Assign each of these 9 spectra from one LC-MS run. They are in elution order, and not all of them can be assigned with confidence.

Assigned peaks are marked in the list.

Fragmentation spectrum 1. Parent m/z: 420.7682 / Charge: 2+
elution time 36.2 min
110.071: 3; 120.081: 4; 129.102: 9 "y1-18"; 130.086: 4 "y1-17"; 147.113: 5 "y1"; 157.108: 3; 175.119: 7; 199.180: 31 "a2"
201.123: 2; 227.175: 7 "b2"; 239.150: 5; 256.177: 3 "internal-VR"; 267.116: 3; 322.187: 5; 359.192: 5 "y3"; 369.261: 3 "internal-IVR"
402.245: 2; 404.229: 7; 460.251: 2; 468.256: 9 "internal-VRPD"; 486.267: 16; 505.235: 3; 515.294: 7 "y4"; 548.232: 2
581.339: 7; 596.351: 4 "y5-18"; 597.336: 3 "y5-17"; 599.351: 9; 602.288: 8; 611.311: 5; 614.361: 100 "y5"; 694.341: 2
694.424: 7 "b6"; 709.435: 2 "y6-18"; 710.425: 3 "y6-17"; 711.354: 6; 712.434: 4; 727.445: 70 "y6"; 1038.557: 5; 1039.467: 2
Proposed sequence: IIVRPDK 0.90
Chemical formula: C38H69N11O10; Calculated monoisotopic mass: 839.5229 Da; Mass error: -1.2 ppm; Intensity explained: 71%; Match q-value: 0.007; Stretches of unproven order: P5-D6

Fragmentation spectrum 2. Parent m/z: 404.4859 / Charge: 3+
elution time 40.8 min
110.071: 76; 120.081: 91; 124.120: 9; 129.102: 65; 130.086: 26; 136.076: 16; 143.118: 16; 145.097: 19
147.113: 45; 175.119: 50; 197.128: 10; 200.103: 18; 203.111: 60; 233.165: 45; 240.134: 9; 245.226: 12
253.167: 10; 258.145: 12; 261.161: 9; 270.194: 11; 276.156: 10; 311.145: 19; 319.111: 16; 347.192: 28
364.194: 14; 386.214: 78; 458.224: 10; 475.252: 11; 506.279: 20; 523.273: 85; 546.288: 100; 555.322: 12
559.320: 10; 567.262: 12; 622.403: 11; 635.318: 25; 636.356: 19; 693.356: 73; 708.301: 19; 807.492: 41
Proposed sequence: unknown

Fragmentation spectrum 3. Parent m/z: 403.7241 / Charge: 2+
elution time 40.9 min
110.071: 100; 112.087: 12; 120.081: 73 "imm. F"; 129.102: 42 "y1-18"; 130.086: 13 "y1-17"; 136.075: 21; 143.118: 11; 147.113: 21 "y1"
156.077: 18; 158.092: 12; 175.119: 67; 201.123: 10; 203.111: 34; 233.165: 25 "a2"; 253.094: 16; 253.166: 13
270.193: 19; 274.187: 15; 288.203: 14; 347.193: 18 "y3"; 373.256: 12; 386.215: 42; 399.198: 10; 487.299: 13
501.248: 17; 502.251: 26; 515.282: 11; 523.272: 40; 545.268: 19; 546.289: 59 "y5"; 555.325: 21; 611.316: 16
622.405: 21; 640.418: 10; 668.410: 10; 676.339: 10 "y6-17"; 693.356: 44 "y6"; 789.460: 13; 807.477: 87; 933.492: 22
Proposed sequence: LFAQAEK 0.70

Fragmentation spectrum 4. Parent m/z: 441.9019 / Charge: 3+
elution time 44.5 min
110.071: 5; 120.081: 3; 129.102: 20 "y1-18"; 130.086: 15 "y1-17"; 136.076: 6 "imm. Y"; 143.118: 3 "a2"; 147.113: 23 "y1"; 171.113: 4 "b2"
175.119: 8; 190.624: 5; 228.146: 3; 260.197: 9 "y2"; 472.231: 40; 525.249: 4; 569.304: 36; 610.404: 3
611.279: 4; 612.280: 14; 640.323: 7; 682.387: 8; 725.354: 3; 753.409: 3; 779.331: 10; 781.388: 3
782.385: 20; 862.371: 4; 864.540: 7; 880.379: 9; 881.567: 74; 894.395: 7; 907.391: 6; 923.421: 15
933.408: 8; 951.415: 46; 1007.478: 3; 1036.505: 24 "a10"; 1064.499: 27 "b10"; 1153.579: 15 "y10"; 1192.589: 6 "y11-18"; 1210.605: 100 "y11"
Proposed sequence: IGGTDRYETALK 0.65

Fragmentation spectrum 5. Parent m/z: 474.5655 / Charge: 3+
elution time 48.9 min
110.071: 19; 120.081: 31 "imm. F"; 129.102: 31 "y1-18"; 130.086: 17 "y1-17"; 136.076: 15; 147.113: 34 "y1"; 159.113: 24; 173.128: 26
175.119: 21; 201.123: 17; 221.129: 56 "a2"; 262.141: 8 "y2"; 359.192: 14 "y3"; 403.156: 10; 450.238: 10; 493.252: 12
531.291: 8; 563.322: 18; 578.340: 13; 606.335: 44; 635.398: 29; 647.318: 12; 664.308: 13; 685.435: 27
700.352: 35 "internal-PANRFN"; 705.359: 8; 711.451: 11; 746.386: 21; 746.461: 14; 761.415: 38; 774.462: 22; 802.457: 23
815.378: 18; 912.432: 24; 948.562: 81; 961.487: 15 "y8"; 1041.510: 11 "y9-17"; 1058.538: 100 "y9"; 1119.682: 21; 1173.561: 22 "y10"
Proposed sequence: TFDPANRFNPDK 0.95
Chemical formula: C63H92N18O20; Calculated monoisotopic mass: 1420.6735 Da; Mass error: +0.8 ppm; Intensity explained: 38%; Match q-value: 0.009; Stretches of unproven order: T1-F2, A5-N9

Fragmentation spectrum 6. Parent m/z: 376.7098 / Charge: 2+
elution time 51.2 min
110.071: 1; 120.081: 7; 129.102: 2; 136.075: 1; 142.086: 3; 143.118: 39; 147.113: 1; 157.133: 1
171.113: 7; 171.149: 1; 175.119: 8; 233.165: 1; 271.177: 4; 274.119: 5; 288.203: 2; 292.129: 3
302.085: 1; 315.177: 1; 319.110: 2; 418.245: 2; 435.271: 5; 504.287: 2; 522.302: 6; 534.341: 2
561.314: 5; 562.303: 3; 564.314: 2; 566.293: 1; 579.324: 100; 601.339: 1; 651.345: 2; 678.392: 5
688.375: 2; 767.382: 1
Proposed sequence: no confident match

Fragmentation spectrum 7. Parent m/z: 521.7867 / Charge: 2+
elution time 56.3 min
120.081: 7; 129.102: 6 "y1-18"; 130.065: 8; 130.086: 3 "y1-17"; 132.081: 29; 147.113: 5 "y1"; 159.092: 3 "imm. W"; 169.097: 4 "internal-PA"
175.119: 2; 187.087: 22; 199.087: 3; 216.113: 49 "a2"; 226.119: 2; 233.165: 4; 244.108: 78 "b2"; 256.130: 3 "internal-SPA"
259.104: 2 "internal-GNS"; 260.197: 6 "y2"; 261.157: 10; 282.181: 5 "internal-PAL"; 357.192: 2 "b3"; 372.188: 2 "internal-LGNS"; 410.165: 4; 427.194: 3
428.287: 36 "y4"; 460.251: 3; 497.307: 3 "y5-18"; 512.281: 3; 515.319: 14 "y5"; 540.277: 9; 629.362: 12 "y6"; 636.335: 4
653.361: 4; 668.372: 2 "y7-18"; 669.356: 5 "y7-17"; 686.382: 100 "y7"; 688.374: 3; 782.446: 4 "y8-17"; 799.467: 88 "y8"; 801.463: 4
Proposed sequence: GWLGNSPALK 0.99
Chemical formula: C48H75N13O13; Calculated monoisotopic mass: 1041.5607 Da; Mass error: -1.8 ppm; Intensity explained: 78%; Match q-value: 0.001; Stretches of unproven order: G1-W2, P7-A8

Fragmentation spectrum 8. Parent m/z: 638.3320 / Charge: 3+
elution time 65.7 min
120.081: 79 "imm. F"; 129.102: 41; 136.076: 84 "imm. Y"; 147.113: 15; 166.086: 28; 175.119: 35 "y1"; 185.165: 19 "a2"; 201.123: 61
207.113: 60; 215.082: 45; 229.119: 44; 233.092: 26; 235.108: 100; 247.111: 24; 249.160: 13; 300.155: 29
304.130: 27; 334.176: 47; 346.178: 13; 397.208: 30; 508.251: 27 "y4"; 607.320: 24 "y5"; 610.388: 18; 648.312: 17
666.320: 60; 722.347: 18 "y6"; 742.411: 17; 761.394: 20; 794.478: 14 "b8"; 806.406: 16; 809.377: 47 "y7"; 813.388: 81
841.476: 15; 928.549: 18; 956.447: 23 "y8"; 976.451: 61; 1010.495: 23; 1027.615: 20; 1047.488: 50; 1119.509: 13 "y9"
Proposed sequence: VLKPGGELYFSDVFADR 0.90
Chemical formula: C89H133N21O26; Calculated monoisotopic mass: 1911.9731 Da; Mass error: +0.6 ppm; Intensity explained: 27%; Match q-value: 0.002; Stretches of unproven order: V1-L8, F14-D16
Apparently also in the isolation window: DLAYFGEFGTR, charge 2, m/z 638.30; its peaks: b2 229.119, b3 300.155, y6 666.320, y7 813.388, y8 976.451, y9 1047.488

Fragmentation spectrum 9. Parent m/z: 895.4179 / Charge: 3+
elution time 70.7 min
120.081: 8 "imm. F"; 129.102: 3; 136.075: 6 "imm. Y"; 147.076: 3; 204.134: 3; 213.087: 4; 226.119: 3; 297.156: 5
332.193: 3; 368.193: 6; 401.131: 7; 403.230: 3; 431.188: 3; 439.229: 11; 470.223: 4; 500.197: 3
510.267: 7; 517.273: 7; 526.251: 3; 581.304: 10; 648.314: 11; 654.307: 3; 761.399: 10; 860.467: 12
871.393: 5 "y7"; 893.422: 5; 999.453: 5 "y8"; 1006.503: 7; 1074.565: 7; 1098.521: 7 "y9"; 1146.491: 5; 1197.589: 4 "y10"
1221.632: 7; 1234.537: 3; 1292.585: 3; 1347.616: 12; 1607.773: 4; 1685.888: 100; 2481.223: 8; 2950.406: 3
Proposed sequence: GEETAPIMEDSEVVVVQDDFYVGR 0.60

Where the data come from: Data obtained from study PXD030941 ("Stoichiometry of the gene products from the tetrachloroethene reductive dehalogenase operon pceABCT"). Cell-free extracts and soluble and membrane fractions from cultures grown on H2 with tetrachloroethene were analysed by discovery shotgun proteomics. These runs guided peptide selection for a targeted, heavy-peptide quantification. Protein cleavage by trypsin. Spectrometer: Orbitrap Exploris 480.